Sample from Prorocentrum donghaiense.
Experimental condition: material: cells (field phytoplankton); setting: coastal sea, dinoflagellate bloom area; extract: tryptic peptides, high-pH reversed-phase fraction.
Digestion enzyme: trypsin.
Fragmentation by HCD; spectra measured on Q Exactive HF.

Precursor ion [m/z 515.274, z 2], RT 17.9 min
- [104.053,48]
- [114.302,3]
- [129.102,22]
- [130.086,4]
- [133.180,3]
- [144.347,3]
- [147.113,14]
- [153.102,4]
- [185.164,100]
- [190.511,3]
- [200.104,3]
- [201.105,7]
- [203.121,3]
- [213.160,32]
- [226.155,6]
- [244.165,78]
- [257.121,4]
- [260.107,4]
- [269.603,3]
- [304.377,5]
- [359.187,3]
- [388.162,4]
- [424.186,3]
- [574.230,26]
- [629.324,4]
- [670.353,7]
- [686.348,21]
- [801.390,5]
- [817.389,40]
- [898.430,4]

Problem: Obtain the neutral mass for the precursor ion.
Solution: Applying (m/z − 1.00728) × 2 yields 1028.533 Da.

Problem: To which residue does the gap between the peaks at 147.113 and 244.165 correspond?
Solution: Here the gap is 97.052, a match for proline (P) with its residue mass of 97.053.

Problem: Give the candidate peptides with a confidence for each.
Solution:
#1 IVMGAQADPK	99%

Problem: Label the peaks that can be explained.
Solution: 104.053 [imm M], 129.102 [y1-H2O], 130.086 [y1-NH3], 147.113 [y1], 185.164 [a2], 200.104 [AQ internal], 213.160 [b2], 226.155 [y2-H2O], 244.165 [y2], 260.107 [MGA internal], 359.187 [y3], 388.162 [MGAQ internal], 629.324 [y6], 686.348 [y7], 817.389 [y8], 898.430 [y9-H2O]

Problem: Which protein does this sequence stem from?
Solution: Peridinin-chlorophyll a-binding protein (PCP, A0A2U8YM09), residues 101 to 110; the same sequence is also encoded elsewhere (other genes: 2).

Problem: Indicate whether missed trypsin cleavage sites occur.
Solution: No site was missed.

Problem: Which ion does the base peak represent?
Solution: Ion a2 is the peak at m/z 185.164: the first 2 residues (IV), charge 1+, minus CO.